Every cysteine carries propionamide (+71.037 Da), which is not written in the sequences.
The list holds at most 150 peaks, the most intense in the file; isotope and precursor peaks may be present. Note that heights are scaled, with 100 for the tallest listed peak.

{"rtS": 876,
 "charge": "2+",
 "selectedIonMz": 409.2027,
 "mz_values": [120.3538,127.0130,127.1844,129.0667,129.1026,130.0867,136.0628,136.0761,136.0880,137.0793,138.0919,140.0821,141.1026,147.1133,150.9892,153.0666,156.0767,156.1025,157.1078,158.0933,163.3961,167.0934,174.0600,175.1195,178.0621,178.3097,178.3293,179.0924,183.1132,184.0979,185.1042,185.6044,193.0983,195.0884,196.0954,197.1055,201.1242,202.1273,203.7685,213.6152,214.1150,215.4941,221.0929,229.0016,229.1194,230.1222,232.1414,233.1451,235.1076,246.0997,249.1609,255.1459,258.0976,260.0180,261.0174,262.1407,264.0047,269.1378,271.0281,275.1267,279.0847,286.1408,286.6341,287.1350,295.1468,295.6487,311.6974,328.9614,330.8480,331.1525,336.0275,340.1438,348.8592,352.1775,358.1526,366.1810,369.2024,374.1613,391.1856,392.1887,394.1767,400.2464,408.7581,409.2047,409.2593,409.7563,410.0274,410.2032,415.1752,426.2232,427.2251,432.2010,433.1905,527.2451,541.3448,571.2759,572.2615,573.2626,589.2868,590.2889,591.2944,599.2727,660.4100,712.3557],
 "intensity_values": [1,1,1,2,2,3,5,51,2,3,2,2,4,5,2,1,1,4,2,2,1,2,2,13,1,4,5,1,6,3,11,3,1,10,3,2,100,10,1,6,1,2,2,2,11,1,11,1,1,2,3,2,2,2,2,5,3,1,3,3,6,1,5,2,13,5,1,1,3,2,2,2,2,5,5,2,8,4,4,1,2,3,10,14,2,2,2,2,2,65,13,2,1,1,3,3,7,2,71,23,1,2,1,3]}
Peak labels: 201.1242 a2, 589.2868 y5, 426.2232 y4, 136.0761 imm Y, 590.2889 y5+i, 409.2047 precursor²⁺, 295.1468 y5²⁺, 175.1195 y1, 427.2251 y4+i, 232.1414 y2, 229.1194 b2, 202.1273 a2+i, 195.0884 internal GH, 369.2024 y3, 572.2615 y5-NH3, 213.6152 y4²⁺, 358.1526 internal YGH, 286.6341 y5-NH3²⁺, 352.1775 y3-NH3, 295.6487 y5²⁺+i, 137.0793 imm Y+i, 287.1350 y5-NH3²⁺+i, 167.0934 internal GH-CO, 158.0933 y1-NH3, 573.2626 y5-NH3+i, 415.1752 internal YGHG, 221.0929 internal YG, 157.1078 y1-H2O, 230.1222 b2+i, 214.1150 y4²⁺+i, 591.2944 y5+2i, 233.1451 y2+i, 193.0983 internal YG-CO
Potential peptides:
1) DLYGHGR - 95%
Modifications: none | Elemental formula: C35H52N12O11 | Theoretical neutral mass: 816.3879 Da | Explained intensity: 72% | Precursor neutral mass: 816.391 Da

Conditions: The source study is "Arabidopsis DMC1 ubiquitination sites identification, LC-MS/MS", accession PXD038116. In vitro ubiquitinated recombinant DMC1 reduced with DTT, alkylated with acrylamide, FASP trypsin digestion; nanoLC (EASY-nLC 1200, C18) on Orbitrap Fusion Lumos, data-dependent HCD MS/MS. Conditions of this sample: organism: Arabidopsis thaliana; material: recombinant DMC1 protein purified from Escherichia coli; treatment: in vitro ubiquitination assay. The peptides come from proteins digested with trypsin. Acquisition was done on Orbitrap Fusion Lumos.